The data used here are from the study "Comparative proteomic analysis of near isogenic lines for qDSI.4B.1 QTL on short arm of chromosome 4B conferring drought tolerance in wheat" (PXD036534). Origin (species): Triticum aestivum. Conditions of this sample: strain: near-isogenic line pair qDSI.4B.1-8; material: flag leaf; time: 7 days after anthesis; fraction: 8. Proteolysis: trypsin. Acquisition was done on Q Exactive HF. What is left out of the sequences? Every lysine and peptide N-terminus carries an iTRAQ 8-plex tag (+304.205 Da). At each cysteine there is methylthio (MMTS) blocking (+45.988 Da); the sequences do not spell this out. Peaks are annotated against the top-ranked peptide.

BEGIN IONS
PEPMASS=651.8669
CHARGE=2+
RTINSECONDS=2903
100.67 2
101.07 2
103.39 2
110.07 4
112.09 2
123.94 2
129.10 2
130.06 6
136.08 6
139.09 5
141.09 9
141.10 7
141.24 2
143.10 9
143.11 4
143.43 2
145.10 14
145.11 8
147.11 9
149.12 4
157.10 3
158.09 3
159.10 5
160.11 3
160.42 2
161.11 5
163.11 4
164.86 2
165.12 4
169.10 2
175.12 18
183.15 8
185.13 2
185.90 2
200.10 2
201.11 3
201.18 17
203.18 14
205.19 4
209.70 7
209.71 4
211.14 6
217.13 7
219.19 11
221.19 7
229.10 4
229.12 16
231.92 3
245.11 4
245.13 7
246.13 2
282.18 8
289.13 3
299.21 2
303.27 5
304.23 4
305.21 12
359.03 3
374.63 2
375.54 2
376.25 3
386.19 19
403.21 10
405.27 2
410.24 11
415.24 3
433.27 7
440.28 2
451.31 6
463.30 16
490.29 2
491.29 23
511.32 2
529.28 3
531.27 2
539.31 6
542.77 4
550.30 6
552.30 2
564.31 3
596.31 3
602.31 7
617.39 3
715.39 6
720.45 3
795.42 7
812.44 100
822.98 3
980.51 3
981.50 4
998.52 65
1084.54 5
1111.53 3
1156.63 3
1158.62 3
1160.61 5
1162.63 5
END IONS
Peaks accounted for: y1 +R at 175.12, y3 +PM at 403.21, y4 +Q at 531.27, y5 +A at 602.31, y6 +L at 715.39, y7 +P at 812.44, b1 +W at 491.29, y1-NH3 at 158.09, y2-NH3 at 289.13, y3-NH3 at 386.19, y7-NH3 at 795.42, a1 at 463.30, PLA internal at 282.18, PLAQ internal at 410.24, imm(Q) at 101.07, imm(R-NH3) at 112.09, cleaved tag at 305.21
Likeliest peptide: WPLAQPMR, probability 99%
Error: -2.2 ppm; Cleavages seen: 6 of 7; Neutral mass: 1301.719 Da